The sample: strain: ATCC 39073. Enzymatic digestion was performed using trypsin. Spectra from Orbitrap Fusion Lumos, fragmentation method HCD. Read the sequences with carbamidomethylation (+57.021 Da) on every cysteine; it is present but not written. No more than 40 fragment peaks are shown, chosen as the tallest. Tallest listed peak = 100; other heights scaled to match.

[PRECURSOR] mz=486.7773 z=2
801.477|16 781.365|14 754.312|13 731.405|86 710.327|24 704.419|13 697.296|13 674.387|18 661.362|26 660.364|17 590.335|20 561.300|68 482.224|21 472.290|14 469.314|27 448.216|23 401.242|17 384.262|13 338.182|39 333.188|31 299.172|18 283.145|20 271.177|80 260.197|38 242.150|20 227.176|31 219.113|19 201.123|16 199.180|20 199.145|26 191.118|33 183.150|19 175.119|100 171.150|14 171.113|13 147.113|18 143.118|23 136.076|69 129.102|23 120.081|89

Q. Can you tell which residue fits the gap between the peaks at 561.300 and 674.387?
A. Observed 113.087, residue mass 113.084, matched to leucine or isoleucine (L/I).

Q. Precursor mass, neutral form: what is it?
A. That works out to 971.540 Da: (m/z − 1.00728) × 2.

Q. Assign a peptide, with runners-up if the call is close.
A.
* AGLGILDGTR, 99%

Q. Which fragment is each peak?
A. y1 (175.119); b3 (242.150); a4 (271.177); b4 (299.172); y3 (333.188); y4 (448.216); y5 (561.300); y6 (674.387); y7 (731.405)

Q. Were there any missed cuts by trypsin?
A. None present.

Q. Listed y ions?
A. y1, y3, y4, y5, y6 and y7.